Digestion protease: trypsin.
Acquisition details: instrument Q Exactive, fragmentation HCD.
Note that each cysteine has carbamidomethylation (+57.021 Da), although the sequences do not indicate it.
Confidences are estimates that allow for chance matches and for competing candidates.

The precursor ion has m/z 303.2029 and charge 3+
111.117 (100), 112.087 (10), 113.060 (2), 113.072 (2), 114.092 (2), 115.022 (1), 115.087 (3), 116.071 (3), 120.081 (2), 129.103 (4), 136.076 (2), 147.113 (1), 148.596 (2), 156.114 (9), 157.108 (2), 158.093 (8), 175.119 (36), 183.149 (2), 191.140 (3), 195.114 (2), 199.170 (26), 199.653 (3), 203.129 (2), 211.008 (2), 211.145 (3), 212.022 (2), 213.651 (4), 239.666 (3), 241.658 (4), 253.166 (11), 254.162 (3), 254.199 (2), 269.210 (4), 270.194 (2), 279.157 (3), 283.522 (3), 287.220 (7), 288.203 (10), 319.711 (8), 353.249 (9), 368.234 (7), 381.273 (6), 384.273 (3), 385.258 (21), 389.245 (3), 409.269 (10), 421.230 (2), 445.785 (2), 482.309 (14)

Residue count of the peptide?
The peptide has 7 residues.

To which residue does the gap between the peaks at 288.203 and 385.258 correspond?
The spacing of 97.055 matches proline (P), whose residue mass is 97.053.

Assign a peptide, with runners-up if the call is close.
LRRPPLR, secure, 99%

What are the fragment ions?
y1 175.119, y2 288.203, y3 385.258, y4 482.309, y4²⁺ 241.658, y5²⁺ 319.711, b2 270.194, b3²⁺ 213.651, y1-H2O 157.108, y1-NH3 158.093, y3-NH3 368.234, y6-NH3²⁺ 389.245, b2-NH3 253.166, b3-NH3 409.269, immonium R-NH3 112.087

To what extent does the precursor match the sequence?
The error is -0.8 ppm relative to the theoretical m/z of 303.2031.

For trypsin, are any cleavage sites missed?
Missed sites: 1, after R2.

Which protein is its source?
Torsin-1A-interacting protein 1 (TOR1AIP1, Q5JTV8), residues 193 to 199.